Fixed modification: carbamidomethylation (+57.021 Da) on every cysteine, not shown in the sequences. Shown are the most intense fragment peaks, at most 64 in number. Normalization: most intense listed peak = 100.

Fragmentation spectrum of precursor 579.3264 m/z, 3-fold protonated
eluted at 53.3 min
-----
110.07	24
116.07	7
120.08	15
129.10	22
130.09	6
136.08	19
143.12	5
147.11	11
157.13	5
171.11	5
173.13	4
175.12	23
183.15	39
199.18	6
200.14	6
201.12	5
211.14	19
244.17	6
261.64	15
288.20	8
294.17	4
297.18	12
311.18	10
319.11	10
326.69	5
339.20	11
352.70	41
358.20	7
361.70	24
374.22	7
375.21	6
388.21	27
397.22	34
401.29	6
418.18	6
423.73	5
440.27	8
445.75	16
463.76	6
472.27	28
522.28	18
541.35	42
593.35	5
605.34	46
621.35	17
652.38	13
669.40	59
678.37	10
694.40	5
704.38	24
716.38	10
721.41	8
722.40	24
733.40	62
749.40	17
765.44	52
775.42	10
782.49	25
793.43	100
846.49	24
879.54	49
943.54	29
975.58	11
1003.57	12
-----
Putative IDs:
1. HRVEVTAPLQGM[Oxidation]ILR [99%]
Mods: oxidation on M12
Chemical formula: C75H130N24O21S
Calculated monoisotopic mass: 1734.9563 Da
Explained intensity: 82%
Bond coverage: 11 of 14
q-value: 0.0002
Observed mass: 1734.957 Da
Explained peaks:
immonium H	110.07
int. VT-28	173.13
y1	175.12
int. PL-28	183.15
int. VT	201.12
int. PL	211.14
b4^2+	261.64
y2	288.20
b2	294.17
b5^2+	311.18
int. PLQ	339.20
b6-18^2+	352.70
b6^2+	361.70
b7-18^2+	388.21
b7^2+	397.22
y3	401.29
y8-64^2+	440.27
b8^2+	445.75
y8-17^2+	463.76
y8^2+	472.27
b4	522.28
y5-64	541.35
a5	593.35
y5	605.34
b5	621.35
y6-64	669.40
a6	694.40
b6-18	704.38
y6-17	716.38
b6	722.40
y6	733.40
a7	765.44
b7-18	775.42
y7-64	782.49
b7	793.43
y7	846.49
y8-64	879.54
y8	943.54
a9	975.58
b9	1003.57

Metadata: Digestion protease: trypsin. Instrument used: Orbitrap Exploris 480. Fragmentation used: HCD.